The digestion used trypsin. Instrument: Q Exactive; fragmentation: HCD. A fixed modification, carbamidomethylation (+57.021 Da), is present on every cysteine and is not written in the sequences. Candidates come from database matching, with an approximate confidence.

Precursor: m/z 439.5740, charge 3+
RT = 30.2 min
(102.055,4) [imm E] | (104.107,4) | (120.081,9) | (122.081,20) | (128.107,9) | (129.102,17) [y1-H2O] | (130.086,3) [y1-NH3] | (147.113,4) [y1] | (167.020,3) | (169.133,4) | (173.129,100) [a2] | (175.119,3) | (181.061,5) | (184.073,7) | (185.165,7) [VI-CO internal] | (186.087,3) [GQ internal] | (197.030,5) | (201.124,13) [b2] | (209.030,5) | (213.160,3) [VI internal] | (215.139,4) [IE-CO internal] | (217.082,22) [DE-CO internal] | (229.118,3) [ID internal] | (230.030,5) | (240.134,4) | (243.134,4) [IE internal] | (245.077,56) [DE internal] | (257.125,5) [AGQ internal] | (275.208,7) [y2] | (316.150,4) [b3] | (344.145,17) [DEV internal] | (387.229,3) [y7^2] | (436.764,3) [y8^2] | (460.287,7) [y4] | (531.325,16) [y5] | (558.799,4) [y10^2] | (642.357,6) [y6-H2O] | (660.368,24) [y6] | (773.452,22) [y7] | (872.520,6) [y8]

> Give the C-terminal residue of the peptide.
K (lysine).

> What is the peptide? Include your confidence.
SIDEVIEAGQKK - 99%

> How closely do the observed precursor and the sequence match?
From the calculated m/z, 439.5734, an error of +1.4 ppm follows.

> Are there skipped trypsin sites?
The count is 1, after K11.

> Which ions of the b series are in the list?
b2 and b3.

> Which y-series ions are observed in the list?
y1, y2, y4, y5, y6, y7, y8 and y10.